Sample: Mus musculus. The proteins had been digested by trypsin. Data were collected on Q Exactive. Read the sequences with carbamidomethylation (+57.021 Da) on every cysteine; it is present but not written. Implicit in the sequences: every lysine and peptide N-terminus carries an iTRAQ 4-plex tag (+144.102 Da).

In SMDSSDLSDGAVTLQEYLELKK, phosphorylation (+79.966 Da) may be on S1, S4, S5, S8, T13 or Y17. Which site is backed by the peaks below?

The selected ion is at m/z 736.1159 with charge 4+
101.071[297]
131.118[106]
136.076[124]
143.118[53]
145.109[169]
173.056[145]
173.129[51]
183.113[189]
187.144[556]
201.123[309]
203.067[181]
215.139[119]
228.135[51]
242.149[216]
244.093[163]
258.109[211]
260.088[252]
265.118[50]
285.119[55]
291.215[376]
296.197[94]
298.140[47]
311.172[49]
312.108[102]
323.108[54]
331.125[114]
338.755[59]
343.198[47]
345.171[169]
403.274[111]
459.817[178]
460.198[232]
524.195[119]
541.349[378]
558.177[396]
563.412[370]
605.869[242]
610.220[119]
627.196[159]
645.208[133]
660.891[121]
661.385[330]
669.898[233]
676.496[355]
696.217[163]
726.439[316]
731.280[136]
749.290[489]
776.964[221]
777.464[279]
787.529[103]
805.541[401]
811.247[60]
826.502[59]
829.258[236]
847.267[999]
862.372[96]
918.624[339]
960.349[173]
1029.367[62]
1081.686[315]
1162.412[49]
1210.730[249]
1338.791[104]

The assignment to S1 agrees with b1 at 312.108 and b3 at 558.177, while the assignment to S4 does not. The assignment to S1 agrees with b1 at 312.108, b3 at 558.177 and b4 at 645.208, while the assignment to S5 does not. The ion evidence from b3 at 558.177, b6 at 847.267 and b7 at 960.349 matches a modified S1 and not a modification on S8. The site is S1: S[Phospho]MDSSDLSDGAVTLQEYLELKK.

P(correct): 0.99
Matched peaks: 291.215 y1, 563.412 y2, 676.496 y3, 338.755 y3 2+, 805.541 y4, 403.274 y4 2+, 918.624 y5, 459.817 y5 2+, 1081.686 y6, 541.349 y6 2+, 1210.730 y7, 605.869 y7 2+, 1338.791 y8, 669.898 y8 2+, 726.439 y9 2+, 776.964 y10 2+, 826.502 y11 2+, 312.108 b1, 558.177 b3, 645.208 b4, 847.267 b6, 960.349 b7, 1162.412 b9, 787.529 y4-H2O, 660.891 y8-H2O 2+, 345.171 b2-H3PO4, 460.198 b3-H3PO4, 627.196 b4-H2O, 749.290 b6-H3PO4, 829.258 b6-H2O, 862.372 b7-H3PO4, 1029.367 b8-H2O, 173.056 internal-DG, 173.129 internal-LS-CO, 183.113 internal-LS-H2O, 187.144 internal-TL-CO, 201.123 internal-LS, 203.067 internal-DS, 215.139 internal-TL, 228.135 internal-GAV, 242.149 internal-LQ, 244.093 internal-DGA, 258.109 internal-QE, 260.088 internal-SDG, 331.125 internal-SDGA, 343.198 internal-TLQ, 101.071 imm. Q, 136.076 imm. Y, 145.109 tag ion, 777.464 y10 2+ isotope